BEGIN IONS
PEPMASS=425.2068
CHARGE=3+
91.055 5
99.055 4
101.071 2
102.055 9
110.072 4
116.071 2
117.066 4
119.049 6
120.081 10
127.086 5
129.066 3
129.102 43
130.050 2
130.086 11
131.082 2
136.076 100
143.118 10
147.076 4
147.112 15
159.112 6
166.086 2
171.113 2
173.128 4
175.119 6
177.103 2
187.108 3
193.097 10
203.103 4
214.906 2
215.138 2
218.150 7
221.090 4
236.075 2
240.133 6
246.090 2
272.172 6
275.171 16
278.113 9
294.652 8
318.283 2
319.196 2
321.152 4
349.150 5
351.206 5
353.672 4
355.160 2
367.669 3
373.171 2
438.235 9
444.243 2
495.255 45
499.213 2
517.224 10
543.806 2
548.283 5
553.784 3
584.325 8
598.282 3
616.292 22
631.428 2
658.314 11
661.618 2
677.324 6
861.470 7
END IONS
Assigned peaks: 101.071 int. GA-CO; 102.055 immonium E; 117.066 a2; 129.066 int. GA; 129.102 y1-H2O; 130.086 y1-NH3; 136.076 immonium Y; 147.112 y1; 193.097 int. YG-CO; 218.150 y2; 221.090 int. YG; 275.171 y3; 278.113 int. GYG; 321.152 y6-NH3 2+; 349.150 int. GYGA; 355.160 int. EKD-H2O; 373.171 int. EKD; 438.235 y4; 495.255 y5; 499.213 b5-H2O; 517.224 b5; 598.282 b6-H2O; 616.292 b6; 658.314 y6
First choice: GSEKDVYGYGAK
Confidence in the match: secure
Other possibilities: n/a
PTMs: none; Mass error: -0.0 ppm; Backbone bonds with an ion: 7 of 11; Observed mass: 1272.599 Da; Residues the ladder does not order: G1-D5

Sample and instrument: Taxon: Arabidopsis thaliana. Recorded for this sample: material: seedlings; time: 14 days; extract: anti-GFP co-immunoprecipitate. Protease: trypsin. Acquisition instrument: Q Exactive. Fragment m/z values are singly charged equivalents where a charge could be assigned, and as recorded otherwise.